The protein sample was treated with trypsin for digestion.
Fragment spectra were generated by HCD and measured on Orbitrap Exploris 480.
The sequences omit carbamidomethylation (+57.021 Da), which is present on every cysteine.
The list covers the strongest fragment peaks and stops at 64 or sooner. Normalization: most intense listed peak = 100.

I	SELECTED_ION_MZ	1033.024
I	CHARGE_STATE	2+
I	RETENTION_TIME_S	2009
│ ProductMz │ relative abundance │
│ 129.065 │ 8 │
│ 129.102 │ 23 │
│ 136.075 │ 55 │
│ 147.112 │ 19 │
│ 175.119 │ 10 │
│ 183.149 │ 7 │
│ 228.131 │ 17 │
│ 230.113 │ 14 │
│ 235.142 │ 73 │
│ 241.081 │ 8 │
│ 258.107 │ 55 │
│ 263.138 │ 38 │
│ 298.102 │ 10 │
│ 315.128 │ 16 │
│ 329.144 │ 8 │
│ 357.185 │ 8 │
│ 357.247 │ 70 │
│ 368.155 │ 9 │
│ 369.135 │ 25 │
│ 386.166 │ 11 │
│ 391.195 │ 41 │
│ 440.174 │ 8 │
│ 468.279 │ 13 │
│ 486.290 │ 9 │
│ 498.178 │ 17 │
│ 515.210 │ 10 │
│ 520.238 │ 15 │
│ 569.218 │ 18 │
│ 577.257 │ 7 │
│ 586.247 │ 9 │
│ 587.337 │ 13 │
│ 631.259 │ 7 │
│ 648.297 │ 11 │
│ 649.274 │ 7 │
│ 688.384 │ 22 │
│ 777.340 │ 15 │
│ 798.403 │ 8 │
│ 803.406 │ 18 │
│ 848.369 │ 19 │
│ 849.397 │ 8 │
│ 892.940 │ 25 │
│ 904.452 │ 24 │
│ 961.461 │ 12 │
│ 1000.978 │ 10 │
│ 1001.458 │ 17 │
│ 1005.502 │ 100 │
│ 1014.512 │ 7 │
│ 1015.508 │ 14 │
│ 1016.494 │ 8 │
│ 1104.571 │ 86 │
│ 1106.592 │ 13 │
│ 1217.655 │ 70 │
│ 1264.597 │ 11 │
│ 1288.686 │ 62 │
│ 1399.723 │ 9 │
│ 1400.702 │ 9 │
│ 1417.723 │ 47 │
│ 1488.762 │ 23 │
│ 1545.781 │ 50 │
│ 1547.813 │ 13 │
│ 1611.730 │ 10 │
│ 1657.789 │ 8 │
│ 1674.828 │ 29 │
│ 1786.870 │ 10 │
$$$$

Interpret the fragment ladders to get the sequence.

From precursor m/z 1033.024 and charge 2+, the neutral mass comes to 2064.033 Da.

y series read C-terminus first; origin at water plus a proton (19.018):
y1 147.112: +128.094 = K
y3 357.247: +210.135 = possibly L/I + P
y4 486.290: +129.043 = E
y5 587.337: +101.047 = T
y6 688.384: +101.047 = T
y7 803.406: +115.022 = D
y8 904.452: +101.046 = T
y9 1005.502: +101.050 = T
y10 1104.571: +99.069 = V
y11 1217.655: +113.084 = L/I
y12 1288.686: +71.031 = A
y13 1417.723: +129.037 = E
y14 1488.762: +71.039 = A
y15 1545.781: +57.019 = G
y16 1674.828: +129.047 = E
What remains between the final y ion and the whole peptide (MH+)? 390.21 = a gap that this step does not resolve

The b-ion series, read from the N-terminus, with a start of 1.007 (one proton):
b2 263.138: +262.131 = possibly V + Y
b3 391.195: +128.057 = Q
b4 520.238: +129.043 = E
b5 577.257: +57.019 = G
b6 648.297: +71.040 = A
b7 777.340: +129.043 = E
b8 848.369: +71.029 = A
b9 961.461: +113.092 = L/I

What the steps support is (262.131 Da)QEGAEALVTTDTTE(210.135 Da)K; they leave the rest open. Each L may be isoleucine.

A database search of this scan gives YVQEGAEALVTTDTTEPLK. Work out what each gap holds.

262.131: YV, 262.132 by calculation
210.135: PL, 210.137 by calculation
Total: 2064.026 Da calculated, 2064.033 Da from the precursor.

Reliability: 99%
Fragment matches: y1 at 147.112 | y3 at 357.247 | y4 at 486.290 | y5 at 587.337 | y6 at 688.384 | y7 at 803.406 | y8 at 904.452 | y9 at 1005.502 | y10 at 1104.571 | y11 at 1217.655 | y12 at 1288.686 | y13 at 1417.723 | y14 at 1488.762 | y15 at 1545.781 | y16 at 1674.828 | b2 at 263.138 | b3 at 391.195 | b4 at 520.238 | b5 at 577.257 | b6 at 648.297 | b7 at 777.340 | b8 at 848.369 | b9 at 961.461 | y1-H2O at 129.102 | y4-H2O at 468.279 | y13-H2O at 1399.723 | y13-NH3 at 1400.702 | y16-NH3 at 1657.789 | y17-H2O^2+ at 892.940 | b6-NH3 at 631.259 | a2 at 235.142 | internal GA at 129.065 | internal VQ at 228.131 | internal QE-CO at 230.113 | internal QE at 258.107 | internal QEG at 315.128 | internal GAEA at 329.144 | internal QEGA at 386.166 | Y immonium at 136.075